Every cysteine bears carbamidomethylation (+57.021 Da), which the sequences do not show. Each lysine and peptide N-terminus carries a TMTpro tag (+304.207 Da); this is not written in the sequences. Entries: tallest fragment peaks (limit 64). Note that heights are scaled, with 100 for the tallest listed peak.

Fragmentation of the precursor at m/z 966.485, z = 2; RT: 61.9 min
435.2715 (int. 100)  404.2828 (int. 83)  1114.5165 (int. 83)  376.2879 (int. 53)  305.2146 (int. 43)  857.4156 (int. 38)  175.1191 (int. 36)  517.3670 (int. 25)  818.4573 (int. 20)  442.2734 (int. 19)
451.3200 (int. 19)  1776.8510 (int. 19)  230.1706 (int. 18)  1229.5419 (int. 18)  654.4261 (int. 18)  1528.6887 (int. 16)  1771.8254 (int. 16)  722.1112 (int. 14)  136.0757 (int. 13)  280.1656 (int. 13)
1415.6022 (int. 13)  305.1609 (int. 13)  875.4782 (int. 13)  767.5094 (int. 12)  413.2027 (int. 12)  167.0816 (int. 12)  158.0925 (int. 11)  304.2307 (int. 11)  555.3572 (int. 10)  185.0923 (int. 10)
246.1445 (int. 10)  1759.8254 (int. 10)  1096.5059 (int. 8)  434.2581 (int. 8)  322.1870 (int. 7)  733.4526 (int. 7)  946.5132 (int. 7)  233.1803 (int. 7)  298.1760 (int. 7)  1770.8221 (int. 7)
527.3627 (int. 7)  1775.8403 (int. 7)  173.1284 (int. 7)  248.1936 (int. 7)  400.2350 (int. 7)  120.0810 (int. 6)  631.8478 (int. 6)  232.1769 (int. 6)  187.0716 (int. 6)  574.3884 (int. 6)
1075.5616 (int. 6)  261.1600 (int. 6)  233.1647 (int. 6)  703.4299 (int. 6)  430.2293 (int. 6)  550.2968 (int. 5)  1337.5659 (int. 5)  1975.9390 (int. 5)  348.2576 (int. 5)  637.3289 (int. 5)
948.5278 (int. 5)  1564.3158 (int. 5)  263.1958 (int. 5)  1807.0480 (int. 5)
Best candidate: VIGEDGAEGYSDLFR
Est. probability: 0.99
Alternative assignments: n/a
Bond coverage: 13 of 14; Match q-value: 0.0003; Protein: Kinesin-like protein KIF21B (Kif21b, F1M5N7); Neutral mass: 1930.955 Da; Stretches of unproven order: G9-Y10
Ion assignments:
120.0810 → F immonium
136.0757 → Y immonium
158.0925 → y1-NH3
175.1191 → y1
187.0716 → internal GE
233.1647 → internal LF-CO
261.1600 → internal LF
305.1609 → y2-NH3
305.2146 → intact tag
322.1870 → y2
376.2879 → a1
404.2828 → b1
435.2715 → y3
517.3670 → b2
550.2968 → y4
574.3884 → b3
637.3289 → y5
703.4299 → b4
818.4573 → b5
857.4156 → y7
875.4782 → b6
946.5132 → b7
1075.5616 → b8
1096.5059 → y10-H2O
1114.5165 → y10
1229.5419 → y11
1415.6022 → y13
1528.6887 → y14

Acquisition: Species of origin: Rattus norvegicus. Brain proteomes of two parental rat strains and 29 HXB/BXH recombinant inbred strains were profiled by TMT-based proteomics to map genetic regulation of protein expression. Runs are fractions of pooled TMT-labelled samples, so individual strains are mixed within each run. Recorded for this sample: material: whole brain. Digestion of the proteins employed trypsin. Measured on Orbitrap Fusion (HCD).